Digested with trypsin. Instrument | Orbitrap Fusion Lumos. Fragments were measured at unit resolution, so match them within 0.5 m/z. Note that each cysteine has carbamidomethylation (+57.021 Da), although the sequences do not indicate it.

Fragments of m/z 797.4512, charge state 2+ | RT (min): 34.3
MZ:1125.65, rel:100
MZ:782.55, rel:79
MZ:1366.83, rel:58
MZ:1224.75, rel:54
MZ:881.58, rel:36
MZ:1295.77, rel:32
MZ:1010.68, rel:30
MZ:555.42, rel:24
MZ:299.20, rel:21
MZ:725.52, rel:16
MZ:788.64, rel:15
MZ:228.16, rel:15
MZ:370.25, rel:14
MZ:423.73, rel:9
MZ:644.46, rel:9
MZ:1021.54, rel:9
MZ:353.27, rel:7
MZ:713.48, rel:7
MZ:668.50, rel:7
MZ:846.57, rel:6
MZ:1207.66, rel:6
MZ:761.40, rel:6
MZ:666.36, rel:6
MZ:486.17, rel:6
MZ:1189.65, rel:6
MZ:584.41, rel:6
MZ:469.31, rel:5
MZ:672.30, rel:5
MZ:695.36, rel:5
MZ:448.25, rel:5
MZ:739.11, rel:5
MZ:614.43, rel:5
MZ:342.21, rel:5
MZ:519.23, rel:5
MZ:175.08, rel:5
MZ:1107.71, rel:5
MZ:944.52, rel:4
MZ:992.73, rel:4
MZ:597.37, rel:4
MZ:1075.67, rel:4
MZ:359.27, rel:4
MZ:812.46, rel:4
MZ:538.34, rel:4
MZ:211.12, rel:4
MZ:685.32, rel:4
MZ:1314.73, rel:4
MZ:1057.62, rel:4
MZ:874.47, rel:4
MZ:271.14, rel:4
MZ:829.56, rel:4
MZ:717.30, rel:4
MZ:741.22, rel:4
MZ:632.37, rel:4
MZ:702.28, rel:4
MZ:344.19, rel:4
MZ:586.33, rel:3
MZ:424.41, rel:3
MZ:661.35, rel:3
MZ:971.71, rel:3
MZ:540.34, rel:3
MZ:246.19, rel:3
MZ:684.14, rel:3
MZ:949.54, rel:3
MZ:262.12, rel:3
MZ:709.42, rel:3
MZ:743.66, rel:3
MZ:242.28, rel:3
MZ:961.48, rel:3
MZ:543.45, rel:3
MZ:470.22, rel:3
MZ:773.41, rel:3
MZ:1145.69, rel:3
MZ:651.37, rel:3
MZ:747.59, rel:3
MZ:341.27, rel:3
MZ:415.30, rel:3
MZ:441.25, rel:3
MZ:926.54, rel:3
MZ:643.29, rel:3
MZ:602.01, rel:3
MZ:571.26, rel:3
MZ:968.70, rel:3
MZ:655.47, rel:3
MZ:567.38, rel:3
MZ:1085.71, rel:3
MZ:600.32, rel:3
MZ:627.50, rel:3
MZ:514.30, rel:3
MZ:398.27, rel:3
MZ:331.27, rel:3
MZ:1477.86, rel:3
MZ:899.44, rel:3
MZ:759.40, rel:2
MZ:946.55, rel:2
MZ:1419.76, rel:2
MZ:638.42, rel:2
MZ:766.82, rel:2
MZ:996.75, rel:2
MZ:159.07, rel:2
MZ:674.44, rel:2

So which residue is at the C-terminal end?
Arginine, symbol R.

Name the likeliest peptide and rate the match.
VQAAVDEVGGLPVIAR [99%]

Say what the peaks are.
175.08 = y1 | 211.12 = b2-NH3 | 228.16 = b2 | 246.19 = y2 | 271.14 = a3 | 299.20 = b3 | 341.27 = y3-H2O | 353.27 = b4-NH3 | 359.27 = y3 | 370.25 = b4 | 469.31 = b5 | 538.34 = y5-NH3 | 555.42 = y5 | 567.38 = b6-NH3 | 584.41 = b6 | 668.50 = y6 | 685.32 = a7 | 695.36 = b7-H2O | 713.48 = b7 | 725.52 = y7 | 782.55 = y8 | 788.64 = parent-H2O²⁺ | 812.46 = b8 | 881.58 = y9 | 926.54 = b10 | 992.73 = y10-H2O | 1010.68 = y10 | 1021.54 = b11-H2O | 1107.71 = y11-H2O | 1125.65 = y11 | 1224.75 = y12 | 1295.77 = y13 | 1366.83 = y14 | 1419.76 = b15 | 1477.86 = y15-NH3

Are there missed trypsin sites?
Zero missed sites.